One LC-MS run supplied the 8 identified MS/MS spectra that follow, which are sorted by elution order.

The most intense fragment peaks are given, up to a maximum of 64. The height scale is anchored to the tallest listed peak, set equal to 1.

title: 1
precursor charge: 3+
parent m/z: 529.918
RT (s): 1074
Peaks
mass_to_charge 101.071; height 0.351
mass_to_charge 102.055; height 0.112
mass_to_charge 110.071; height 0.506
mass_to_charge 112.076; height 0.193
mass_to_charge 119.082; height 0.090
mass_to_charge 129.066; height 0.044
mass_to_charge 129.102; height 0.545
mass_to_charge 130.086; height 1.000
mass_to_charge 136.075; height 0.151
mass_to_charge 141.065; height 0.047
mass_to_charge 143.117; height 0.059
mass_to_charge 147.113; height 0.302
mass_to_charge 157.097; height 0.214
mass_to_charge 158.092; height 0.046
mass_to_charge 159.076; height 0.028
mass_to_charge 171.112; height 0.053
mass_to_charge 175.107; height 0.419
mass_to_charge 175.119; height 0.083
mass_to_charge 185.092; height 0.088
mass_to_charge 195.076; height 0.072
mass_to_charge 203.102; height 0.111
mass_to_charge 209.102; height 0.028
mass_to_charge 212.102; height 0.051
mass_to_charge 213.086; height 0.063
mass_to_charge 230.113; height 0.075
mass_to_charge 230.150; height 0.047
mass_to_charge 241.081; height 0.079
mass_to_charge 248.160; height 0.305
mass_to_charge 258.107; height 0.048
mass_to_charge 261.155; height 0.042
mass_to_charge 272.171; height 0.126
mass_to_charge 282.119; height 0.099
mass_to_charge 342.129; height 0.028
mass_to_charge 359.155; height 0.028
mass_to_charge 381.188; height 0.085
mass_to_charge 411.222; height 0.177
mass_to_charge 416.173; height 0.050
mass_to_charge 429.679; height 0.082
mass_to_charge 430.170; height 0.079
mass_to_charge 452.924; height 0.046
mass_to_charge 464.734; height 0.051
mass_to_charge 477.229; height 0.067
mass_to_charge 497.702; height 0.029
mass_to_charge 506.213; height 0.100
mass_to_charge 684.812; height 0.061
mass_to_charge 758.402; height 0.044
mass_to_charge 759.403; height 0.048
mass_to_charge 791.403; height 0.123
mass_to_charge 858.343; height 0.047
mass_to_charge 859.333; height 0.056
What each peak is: y1 +K (147.113) | y2 +T (248.160) | y3 +Y (411.222) | y7 (791.403) | y8(2+) +H (464.734) | b2 +TT (203.102) | y1-H2O (129.102) | y1-NH3 (130.086) | y2-H2O (230.150) | y12-NH3(2+) (684.812) | b2-H2O (185.092) | a2 (175.107) | internal AH (209.102) | internal TQ-H2O (212.102) | internal TQ (230.113) | internal QE (258.107) | internal HGS (282.119) | internal TQE (359.155) | internal GSHV (381.188) | imm(Q) (101.071) | imm(E) (102.055) | imm(H) (110.071) | imm(Y) (136.075)
Interpretation: TTQEEAHGSHVYTK (0.90)
Calculated monoisotopic mass: 1586.7325 Da
Backbone bonds with an ion: 6 of 13
Neutral mass: 1586.732 Da

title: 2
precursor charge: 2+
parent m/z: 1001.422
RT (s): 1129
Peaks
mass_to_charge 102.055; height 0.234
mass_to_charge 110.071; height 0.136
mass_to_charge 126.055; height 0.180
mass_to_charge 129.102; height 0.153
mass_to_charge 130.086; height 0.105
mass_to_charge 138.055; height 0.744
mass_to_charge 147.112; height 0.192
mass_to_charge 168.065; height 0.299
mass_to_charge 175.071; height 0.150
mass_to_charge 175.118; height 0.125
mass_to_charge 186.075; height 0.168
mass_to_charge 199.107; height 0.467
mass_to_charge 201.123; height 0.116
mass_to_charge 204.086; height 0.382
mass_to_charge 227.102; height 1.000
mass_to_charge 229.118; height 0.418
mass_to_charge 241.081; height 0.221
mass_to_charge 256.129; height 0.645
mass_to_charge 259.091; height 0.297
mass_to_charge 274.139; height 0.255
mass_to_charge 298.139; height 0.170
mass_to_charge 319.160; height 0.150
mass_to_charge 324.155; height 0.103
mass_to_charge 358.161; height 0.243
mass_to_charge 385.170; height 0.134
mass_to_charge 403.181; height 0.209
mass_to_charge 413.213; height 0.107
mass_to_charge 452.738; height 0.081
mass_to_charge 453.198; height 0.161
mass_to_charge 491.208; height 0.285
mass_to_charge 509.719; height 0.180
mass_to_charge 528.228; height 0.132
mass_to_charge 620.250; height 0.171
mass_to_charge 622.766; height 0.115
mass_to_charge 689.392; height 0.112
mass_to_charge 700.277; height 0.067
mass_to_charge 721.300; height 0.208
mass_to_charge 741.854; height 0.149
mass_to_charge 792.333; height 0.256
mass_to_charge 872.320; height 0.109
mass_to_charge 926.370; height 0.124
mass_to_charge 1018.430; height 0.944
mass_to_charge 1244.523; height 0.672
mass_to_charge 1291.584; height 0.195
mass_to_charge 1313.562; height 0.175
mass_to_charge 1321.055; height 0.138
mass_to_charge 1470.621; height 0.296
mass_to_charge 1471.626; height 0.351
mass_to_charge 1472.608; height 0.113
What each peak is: y1 +K (147.112) | y3 +GD (319.160) | y5 +GD (491.208) | y6 +E (620.250) | y7 +T (721.300) | y8 +A (792.333) | y10 +PE (1018.430) | y10(2+) (509.719) | y12 +PE (1244.523) | y12(2+) (622.766) | y14 +PE (1470.621) | b2 +SS (175.071) | b3 +V (274.139) | b4 +E (403.181) | y1-H2O (129.102) | y1-NH3 (130.086) | b3-H2O (256.129) | b4-H2O (385.170) | internal PEA (298.139) | internal PEP (324.155) | internal VEE (358.161) | internal EPEP (453.198) | internal PEATE (528.228) | imm(E) (102.055) | y14 iso1 (1471.626)
Interpretation: SSVEEPEPEPEATEGDGDK (0.99)
Calculated monoisotopic mass: 2000.8335 Da
Backbone bonds with an ion: 12 of 18
Neutral mass: 2000.829 Da

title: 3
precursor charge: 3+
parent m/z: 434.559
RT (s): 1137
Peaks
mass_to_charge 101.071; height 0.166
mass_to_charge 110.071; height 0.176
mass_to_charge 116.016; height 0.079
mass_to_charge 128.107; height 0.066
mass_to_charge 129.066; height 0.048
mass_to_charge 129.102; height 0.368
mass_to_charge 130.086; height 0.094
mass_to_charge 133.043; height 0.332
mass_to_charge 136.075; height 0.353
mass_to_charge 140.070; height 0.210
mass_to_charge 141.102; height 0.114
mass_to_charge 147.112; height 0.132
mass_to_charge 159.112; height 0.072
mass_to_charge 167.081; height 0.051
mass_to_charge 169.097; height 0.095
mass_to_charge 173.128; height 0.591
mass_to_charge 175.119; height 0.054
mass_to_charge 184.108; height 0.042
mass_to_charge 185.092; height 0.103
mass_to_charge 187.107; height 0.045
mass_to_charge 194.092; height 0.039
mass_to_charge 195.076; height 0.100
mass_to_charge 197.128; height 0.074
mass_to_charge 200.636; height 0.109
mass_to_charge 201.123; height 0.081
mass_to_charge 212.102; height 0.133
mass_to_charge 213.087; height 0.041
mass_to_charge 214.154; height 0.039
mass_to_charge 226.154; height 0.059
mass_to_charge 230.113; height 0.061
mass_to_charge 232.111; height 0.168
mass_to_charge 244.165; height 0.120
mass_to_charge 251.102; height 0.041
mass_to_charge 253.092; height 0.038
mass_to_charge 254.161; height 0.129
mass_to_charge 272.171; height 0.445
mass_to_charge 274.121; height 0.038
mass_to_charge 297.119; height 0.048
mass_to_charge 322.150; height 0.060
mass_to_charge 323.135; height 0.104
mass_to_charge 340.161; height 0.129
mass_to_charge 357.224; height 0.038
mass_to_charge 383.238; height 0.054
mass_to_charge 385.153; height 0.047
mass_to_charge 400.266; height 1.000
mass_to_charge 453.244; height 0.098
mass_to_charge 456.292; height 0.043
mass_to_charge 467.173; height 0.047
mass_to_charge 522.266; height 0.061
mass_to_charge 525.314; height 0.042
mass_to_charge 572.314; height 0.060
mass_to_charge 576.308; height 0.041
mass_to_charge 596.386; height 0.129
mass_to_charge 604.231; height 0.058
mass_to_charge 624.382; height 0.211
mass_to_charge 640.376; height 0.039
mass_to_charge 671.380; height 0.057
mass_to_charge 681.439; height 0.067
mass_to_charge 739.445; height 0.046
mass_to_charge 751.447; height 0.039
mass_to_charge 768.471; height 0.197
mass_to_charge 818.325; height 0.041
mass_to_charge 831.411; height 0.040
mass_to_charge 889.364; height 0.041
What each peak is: y1 +K (147.112) | y3 +PR (400.266) | y3(2+) (200.636) | y5 +GD (572.314) | y6 +V (671.380) | y7 +C(cam) (831.411) | b2 +QT (230.113) | y1-H2O (129.102) | y1-NH3 (130.086) | y3-NH3 (383.238) | b2-H2O (212.102) | b2-NH3 (213.087) | b3-H2O (340.161) | b4-H2O (453.244) | a1 (101.071) | imm(C(cam)) (133.043)
Interpretation: QTQIC(cam)VGDPRK (0.99)
Calculated monoisotopic mass: 1300.6558 Da
Backbone bonds with an ion: 6 of 10
Neutral mass: 1300.655 Da
Further peaks fit a co-eluting peptide: VSIRPAPK/2 at m/z 434.27, with b2 (187.107) | y2 (244.165) | b4 (456.292) | b6 (624.382) | y6 (681.439) | y7 (768.471)

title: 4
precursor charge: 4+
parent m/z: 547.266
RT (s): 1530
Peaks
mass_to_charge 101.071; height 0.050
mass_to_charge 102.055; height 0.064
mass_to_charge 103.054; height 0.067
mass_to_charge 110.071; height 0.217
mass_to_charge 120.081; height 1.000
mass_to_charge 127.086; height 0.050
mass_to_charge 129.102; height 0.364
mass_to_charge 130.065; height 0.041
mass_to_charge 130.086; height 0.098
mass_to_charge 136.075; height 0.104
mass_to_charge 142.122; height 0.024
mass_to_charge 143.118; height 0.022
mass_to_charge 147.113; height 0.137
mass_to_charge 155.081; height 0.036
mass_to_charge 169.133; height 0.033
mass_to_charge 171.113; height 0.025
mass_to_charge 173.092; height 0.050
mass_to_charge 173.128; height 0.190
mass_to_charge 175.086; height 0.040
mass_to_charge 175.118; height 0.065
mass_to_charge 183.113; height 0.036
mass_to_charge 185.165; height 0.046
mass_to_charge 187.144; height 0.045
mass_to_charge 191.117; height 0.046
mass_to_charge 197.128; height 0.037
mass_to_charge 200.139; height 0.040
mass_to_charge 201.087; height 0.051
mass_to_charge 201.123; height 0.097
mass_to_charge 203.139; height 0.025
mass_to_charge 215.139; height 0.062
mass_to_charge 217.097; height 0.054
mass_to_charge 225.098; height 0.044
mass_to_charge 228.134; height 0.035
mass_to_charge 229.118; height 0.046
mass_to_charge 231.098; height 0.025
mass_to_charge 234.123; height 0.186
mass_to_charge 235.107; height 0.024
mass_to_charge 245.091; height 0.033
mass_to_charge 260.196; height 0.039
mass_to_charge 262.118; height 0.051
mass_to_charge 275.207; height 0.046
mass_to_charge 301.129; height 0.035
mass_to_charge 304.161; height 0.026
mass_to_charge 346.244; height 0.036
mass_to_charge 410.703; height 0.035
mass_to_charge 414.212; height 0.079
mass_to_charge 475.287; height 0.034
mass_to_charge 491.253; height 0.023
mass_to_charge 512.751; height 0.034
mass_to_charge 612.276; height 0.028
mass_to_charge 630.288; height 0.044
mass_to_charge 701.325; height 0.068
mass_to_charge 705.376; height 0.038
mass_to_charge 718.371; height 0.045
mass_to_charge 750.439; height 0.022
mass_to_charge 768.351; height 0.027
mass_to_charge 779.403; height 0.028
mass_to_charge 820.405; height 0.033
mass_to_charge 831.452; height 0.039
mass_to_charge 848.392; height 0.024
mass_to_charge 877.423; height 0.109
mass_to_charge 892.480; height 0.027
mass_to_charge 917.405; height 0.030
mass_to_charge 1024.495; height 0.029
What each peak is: y1 +K (147.113) | y2 +K (275.207) | y3 +A (346.244) | y4 +E (475.287) | y6 +TE (705.376) | y7 +D (820.405) | y7(2+) (410.703) | y8 +G (877.423) | y9 +F (1024.495) | y9(2+) (512.751) | b3 +LYH (414.212) | b5 +SE (630.288) | b6 +A (701.325) | b7 +F (848.392) | y1-H2O (129.102) | y1-NH3 (130.086) | b5-H2O (612.276) | b8-H2O (917.405) | internal EA-CO (173.092) | internal SI-CO (173.128) | internal SI-H2O (183.113) | internal AK (200.139) | internal EA (201.087) | internal SI (201.123) | internal FS-H2O (217.097) | internal HS (225.098) | internal IN (228.134) | internal TE (231.098) | internal NF-CO (234.123) | internal FS (235.107) | internal NF (262.118) | internal YH (301.129) | imm(E) (102.055) | imm(H) (110.071) | imm(F) (120.081) | imm(Y) (136.075)
Interpretation: LYHSEAFSINFGDTEEAKK (0.99)
Calculated monoisotopic mass: 2185.0328 Da
Backbone bonds with an ion: 12 of 18
Neutral mass: 2185.035 Da

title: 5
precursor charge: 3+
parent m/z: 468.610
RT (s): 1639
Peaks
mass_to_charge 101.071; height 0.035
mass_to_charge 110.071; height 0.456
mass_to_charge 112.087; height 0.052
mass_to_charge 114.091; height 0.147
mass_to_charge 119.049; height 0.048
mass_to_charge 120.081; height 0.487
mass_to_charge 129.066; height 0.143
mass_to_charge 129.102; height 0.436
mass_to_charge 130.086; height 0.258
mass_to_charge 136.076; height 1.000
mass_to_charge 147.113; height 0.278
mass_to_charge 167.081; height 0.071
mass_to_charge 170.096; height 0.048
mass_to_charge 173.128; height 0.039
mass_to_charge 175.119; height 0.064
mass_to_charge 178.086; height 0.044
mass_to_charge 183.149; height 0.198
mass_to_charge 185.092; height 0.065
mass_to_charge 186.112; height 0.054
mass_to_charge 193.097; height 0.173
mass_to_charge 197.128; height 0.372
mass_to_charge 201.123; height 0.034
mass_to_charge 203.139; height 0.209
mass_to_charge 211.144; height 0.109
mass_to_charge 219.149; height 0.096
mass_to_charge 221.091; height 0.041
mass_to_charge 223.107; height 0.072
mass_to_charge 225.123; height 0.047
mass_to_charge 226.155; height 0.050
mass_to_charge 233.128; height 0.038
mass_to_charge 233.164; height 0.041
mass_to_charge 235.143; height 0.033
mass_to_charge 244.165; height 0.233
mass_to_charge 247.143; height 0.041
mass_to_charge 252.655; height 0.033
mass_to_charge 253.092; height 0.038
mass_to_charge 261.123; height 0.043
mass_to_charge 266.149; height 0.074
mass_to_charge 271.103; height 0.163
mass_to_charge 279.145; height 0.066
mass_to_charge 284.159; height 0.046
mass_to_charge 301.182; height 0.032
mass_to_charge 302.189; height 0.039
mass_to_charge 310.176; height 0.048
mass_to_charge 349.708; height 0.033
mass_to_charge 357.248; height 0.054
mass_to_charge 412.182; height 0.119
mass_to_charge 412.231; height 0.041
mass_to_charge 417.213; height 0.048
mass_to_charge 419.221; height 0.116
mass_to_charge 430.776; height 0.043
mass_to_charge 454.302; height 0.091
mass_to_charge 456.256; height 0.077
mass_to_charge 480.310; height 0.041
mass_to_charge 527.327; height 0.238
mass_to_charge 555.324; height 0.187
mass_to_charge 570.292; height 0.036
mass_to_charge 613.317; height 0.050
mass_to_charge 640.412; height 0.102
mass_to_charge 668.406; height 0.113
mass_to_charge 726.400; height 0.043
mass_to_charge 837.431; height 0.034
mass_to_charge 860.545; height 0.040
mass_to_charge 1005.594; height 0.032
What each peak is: y1 +K (147.113) | y3 +PL (357.248) | y4 +P (454.302) | y7 +HRL (860.545) | y7(2+) (430.776) | y8(2+) +V (480.310) | b2 +(pyro)-QI (225.123) | b7 (837.431) | b7(2+) (419.221) | y1-H2O (129.102) | y1-NH3 (130.086) | a2 (197.128) | imm(Q) (101.071) | imm(H) (110.071) | imm(R-NH3) (112.087) | imm(Y) (136.076)
Interpretation: (pyro)-QIGYVHRLPPLK (0.95)
Calculated monoisotopic mass: 1402.8085 Da
Backbone bonds with an ion: 7 of 11
Neutral mass: 1402.808 Da

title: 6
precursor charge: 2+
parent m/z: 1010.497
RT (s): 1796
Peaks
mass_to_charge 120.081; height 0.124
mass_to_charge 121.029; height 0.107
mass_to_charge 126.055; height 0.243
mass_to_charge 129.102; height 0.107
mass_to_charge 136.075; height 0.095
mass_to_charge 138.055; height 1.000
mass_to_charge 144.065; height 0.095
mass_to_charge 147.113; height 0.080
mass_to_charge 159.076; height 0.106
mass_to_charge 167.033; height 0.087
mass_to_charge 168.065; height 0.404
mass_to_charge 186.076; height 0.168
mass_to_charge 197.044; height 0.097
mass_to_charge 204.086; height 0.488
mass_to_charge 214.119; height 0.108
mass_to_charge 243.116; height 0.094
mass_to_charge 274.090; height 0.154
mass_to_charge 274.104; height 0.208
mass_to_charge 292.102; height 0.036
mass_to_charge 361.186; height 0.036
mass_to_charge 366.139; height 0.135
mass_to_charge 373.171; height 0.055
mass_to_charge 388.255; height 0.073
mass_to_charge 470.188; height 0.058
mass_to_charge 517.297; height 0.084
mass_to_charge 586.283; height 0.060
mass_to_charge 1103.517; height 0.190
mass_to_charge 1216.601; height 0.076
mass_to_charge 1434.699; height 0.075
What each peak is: y1 +K (147.113) | y4 +GAL (388.255) | y5 +E (517.297) | y11 (1103.517) | y12 +I (1216.601) | y14 +FA (1434.699) | b2 +SA (159.076) | b3 +D (274.104) | b4 +V (373.171) | b6 +NV (586.283) | y1-H2O (129.102) | b5-NH3 (470.188) | internal NVF (361.186) | imm(F) (120.081)
Interpretation: SADVNVFAIGVEDADEGALK (0.90)
Calculated monoisotopic mass: 2018.9797 Da
Backbone bonds with an ion: 9 of 19
Neutral mass: 2018.979 Da

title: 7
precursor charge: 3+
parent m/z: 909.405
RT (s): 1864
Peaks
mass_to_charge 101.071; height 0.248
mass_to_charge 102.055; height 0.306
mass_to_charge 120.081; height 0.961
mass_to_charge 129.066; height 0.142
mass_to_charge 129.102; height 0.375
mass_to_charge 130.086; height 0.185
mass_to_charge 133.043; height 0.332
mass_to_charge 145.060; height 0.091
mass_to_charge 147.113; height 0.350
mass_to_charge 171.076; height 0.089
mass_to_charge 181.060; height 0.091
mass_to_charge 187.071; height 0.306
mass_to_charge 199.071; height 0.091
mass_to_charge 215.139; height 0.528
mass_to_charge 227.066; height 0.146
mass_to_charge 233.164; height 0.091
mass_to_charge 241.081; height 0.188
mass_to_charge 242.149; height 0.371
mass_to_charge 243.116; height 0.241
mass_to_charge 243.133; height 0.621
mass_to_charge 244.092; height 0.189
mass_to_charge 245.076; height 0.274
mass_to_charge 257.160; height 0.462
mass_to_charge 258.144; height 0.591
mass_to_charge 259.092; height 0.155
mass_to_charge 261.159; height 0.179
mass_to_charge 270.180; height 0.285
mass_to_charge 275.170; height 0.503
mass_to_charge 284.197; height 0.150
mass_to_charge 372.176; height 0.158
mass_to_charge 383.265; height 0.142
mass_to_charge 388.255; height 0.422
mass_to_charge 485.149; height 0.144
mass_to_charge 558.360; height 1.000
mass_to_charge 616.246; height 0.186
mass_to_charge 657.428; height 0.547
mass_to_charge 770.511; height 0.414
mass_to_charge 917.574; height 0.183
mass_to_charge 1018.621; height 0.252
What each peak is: y1 +K (147.113) | y2 +Q (275.170) | y3 +I (388.255) | y5 +GL (558.360) | y6 +V (657.428) | y7 +L (770.511) | y8 +F (917.574) | y9 +T (1018.621) | b2 +LE (243.133) | b3 +E (372.176) | b5 +ED (616.246) | y1-H2O (129.102) | y1-NH3 (130.086) | y2-H2O (257.160) | y2-NH3 (258.144) | a2 (215.139) | internal SG (145.060) | internal GE (187.071) | internal ED-H2O (227.066) | internal FL-CO (233.164) | internal EE-H2O (241.081) | internal IQ (242.149) | internal DQ (244.092) | internal ED (245.076) | internal EE (259.092) | internal FL (261.159) | internal LVG (270.180) | internal GLI (284.197) | internal LVGL (383.265) | imm(Q) (101.071) | imm(E) (102.055) | imm(F) (120.081) | imm(C(cam)) (133.043)
Interpretation: LEEEDEDQDDGESGC(cam)TFLVGLIQK (0.90)
Calculated monoisotopic mass: 2725.1913 Da
Backbone bonds with an ion: 11 of 23
Neutral mass: 2725.193 Da

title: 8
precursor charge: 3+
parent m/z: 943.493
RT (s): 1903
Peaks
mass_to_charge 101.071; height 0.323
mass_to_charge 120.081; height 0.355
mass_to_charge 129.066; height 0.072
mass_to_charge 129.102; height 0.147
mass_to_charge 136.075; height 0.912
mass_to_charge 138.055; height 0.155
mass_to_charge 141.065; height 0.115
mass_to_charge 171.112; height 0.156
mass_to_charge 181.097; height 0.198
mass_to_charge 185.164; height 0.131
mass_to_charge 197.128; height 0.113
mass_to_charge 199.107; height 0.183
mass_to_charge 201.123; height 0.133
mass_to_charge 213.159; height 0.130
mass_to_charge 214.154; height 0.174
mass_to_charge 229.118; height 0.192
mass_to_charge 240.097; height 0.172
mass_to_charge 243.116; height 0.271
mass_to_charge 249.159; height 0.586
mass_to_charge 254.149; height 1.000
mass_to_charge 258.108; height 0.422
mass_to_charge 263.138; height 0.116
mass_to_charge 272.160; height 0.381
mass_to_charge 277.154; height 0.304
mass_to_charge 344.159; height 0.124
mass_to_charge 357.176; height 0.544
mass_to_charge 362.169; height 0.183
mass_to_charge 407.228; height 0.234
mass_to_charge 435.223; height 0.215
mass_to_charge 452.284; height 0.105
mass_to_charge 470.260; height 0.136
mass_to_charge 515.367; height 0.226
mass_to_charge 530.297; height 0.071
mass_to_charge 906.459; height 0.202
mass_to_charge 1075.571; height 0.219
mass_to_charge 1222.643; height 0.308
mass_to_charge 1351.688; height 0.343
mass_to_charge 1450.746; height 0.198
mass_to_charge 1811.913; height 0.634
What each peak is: y4 (515.367) | y9 (1075.571) | y10 +F (1222.643) | y11 +E (1351.688) | y12 +V (1450.746) | y15 +PTY (1811.913) | y15(2+) (906.459) | b3 +GTL (272.160) | b4 +Y (435.223) | y1-H2O (129.102) | b2-H2O (141.065) | b3-H2O (254.149) | b5-H2O (530.297) | a4 (407.228) | internal PT-CO (171.112) | internal PT-H2O (181.097) | internal IV-CO (185.164) | internal PT (199.107) | internal VE-CO (201.123) | internal IV (213.159) | internal VE (229.118) | internal EQ-H2O (240.097) | internal LY-CO (249.159) | internal EQ (258.108) | internal YV (263.138) | internal LY (277.154) | internal PTY-H2O (344.159) | internal VEQ (357.176) | internal PTY (362.169) | internal IVEQ (470.260) | imm(Q) (101.071) | imm(F) (120.081) | imm(Y) (136.075)
Interpretation: GTLYIVEQIPTYVEFSEQTDVLRK (0.90)
Calculated monoisotopic mass: 2827.4644 Da
Backbone bonds with an ion: 8 of 23
Neutral mass: 2827.457 Da

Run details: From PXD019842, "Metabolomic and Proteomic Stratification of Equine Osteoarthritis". The sample comes from Equus caballus. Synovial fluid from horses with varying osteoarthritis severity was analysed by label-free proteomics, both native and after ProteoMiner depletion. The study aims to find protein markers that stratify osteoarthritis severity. The sample: material: synovial fluid; extract: ProteoMiner depleted. Enzyme: trypsin. Run on Q Exactive.